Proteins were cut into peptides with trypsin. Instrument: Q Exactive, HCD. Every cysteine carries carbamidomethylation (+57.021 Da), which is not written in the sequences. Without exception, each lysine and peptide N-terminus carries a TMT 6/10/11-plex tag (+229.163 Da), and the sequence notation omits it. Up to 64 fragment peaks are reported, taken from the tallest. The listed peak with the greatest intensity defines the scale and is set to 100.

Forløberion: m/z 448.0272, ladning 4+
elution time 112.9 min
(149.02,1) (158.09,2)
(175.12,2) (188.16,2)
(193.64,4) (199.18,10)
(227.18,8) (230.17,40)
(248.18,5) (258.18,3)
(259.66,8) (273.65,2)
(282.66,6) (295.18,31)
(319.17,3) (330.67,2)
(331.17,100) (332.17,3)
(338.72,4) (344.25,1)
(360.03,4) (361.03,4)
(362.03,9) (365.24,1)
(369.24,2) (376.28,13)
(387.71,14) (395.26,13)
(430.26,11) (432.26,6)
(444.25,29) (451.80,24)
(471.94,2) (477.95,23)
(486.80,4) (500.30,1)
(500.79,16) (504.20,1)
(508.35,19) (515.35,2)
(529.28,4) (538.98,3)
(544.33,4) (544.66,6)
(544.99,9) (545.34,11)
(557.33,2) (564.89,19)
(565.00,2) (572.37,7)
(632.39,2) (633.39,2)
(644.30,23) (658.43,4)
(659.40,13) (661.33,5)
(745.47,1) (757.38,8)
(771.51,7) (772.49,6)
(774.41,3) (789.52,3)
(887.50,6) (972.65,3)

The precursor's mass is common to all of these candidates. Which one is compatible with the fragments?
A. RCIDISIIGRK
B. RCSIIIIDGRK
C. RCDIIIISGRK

C

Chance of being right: 99%
Fragment assignments: b1^2 (193.64), int. II-CO (199.18), int. II (227.18), whole tag (230.17), y2-NH3^2 (258.18), b2^2 (273.65), b3^2 (331.17), y4^2 (338.72), y1 (376.28), b4^2 (387.71), y5^2 (395.26), b5^2 (444.25), y6^2 (451.80), b10^3 (471.94), b6^2 (500.79), y7^2 (508.35), y2-NH3 (515.35), b2-NH3 (529.28), b7^2 (557.33), y8^2 (564.89), y3-NH3 (572.37), b3-NH3 (644.30), y4-H2O (658.43), y4-NH3 (659.40), b3 (661.33), b4-NH3 (757.38), y5-H2O (771.51), y5-NH3 (772.49), b4 (774.41), y5 (789.52), b5 (887.50)